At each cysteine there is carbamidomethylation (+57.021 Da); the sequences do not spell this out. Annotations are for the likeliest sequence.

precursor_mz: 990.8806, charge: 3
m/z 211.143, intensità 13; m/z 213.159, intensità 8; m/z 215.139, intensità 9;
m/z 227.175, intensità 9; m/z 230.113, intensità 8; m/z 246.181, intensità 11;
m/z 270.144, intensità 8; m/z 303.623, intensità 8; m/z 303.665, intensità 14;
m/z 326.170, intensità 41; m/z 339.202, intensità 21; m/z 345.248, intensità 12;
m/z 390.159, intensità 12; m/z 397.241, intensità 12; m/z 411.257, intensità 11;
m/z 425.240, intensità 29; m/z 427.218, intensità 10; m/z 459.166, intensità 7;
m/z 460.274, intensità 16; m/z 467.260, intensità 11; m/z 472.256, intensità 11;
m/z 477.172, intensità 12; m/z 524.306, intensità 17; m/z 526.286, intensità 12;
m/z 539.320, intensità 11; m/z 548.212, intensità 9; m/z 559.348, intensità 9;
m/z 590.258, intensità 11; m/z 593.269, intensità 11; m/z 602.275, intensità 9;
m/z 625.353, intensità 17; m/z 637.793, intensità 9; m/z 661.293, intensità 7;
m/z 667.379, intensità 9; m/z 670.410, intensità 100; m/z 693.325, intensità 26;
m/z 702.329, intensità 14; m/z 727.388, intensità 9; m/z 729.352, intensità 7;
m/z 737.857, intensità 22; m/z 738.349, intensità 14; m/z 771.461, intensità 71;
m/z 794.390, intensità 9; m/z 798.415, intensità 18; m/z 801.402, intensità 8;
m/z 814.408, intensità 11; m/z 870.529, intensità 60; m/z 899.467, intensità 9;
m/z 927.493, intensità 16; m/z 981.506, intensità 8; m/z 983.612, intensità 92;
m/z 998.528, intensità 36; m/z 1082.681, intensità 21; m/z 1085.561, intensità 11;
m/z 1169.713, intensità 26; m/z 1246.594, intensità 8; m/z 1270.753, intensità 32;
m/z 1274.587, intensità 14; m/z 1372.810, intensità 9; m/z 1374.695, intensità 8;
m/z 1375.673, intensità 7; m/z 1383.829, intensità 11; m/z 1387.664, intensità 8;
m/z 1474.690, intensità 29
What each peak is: y2 246.181, y3 345.248, y4 460.274, y6 670.410, y7 771.461, y8 870.529, y9 983.612, y10 1082.681, y11 1169.713, y12 1270.753, y13 1383.829, b4 411.257, b5 539.320, b6 667.379, b7 814.408, b8 927.493, b9 998.528, b10 1085.561, b14 1474.690, b9-NH3 981.506, int(PL) 211.143, int(VI) 213.159, int(LT) 215.139, int(IL) 227.175, int(TGA) 230.113, int(PLD) 326.170, int(PLQ) 339.202, int(PLDV) 425.240, int(TPLD) 427.218, int(PLQQ) 467.260, int(PLDVV) 524.306
Top candidate: VTPLQQM(+15.99)LASCTGAILTSVIVTPLDVVK [confident, 99%]
Mods: oxidation on M7
Formula: C131H228N32O41S2
Monoisotopic mass: 2969.6181 Da
Precursor error: +0.6 ppm
Explained intensity: 68%
Cleavages seen: 19 of 27
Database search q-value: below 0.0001
Source protein: Mitochondrial glutathione transporter SLC25A40 (SLC25A40, Q8TBP6)
Residues: 13-40
Residues the ladder does not order: V1-L4, C11-A14, P23-L24, V27-K28

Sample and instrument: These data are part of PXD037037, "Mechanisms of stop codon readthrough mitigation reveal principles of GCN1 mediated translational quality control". The study's record names Caenorhabditis elegans and Homo sapiens. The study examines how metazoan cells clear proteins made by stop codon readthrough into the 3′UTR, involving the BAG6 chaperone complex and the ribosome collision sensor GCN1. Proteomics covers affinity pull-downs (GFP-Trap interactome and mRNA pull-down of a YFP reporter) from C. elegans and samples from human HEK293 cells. Protease used: trypsin. Fragmentation by HCD; spectra measured on Q Exactive HF.